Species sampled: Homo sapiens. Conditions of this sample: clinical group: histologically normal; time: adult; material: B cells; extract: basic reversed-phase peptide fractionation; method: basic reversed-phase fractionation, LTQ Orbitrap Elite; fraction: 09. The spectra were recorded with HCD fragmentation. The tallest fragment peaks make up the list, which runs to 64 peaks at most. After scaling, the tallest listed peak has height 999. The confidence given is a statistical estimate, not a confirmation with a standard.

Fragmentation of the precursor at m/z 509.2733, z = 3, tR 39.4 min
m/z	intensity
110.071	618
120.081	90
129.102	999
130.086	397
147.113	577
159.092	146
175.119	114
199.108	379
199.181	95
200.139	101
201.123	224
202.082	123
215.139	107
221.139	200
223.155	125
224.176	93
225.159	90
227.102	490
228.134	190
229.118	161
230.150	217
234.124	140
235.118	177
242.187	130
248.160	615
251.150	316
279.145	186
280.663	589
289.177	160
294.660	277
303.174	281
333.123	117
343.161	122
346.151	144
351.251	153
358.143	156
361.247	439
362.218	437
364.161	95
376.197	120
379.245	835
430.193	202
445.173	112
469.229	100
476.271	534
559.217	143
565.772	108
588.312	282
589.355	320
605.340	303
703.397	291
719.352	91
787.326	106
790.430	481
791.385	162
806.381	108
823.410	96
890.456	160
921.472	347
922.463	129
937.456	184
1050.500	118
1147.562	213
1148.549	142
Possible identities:
- KLHPEMSNLDLTK - 99%
Modified residues: none
Intensity explained: 84%
Cleavages seen: 10 of 12
Protein match: Nucleolar transcription factor 1 (UBTF, P17480)
Protein positions: 132-144
Species: Homo sapiens
Observed mass: 1524.798 Da
Order not fixed by the main ion series: K1-L2, P4-E5
Matched peaks:
147.11  y1
248.16  y2
361.25  y3
476.27  y4
589.36  y5
703.40  y6
790.43  y7
921.47  y8
1147.56  y10
242.19  b2
379.25  b3
605.34  b5
303.17  b5^2
823.41  b7
937.46  b8
469.23  b8^2
129.10  y1-H2O
130.09  y1-NH3
230.15  y2-H2O
565.77  y10-NH3^2
224.18  b2-H2O
225.16  b2-NH3
362.22  b3-NH3
588.31  b5-NH3
294.66  b5-NH3^2
719.35  b6-NH3
806.38  b7-NH3
1148.55  b10-NH3
351.25  a3
199.11  internal-PE-CO
200.14  internal-NL-CO
201.12  internal-LD-CO
202.08  internal-SN
215.14  internal-LT
223.16  internal-LH-CO
227.10  internal-PE
228.13  internal-NL
229.12  internal-LD
235.12  internal-HP
251.15  internal-LH
333.12  internal-MSN
343.16  internal-NLD
346.15  internal-HPE-H2O
358.14  internal-PEM
364.16  internal-HPE
430.19  internal-SNLD
445.17  internal-PEMS
559.22  internal-PEMSN
110.07  immonium H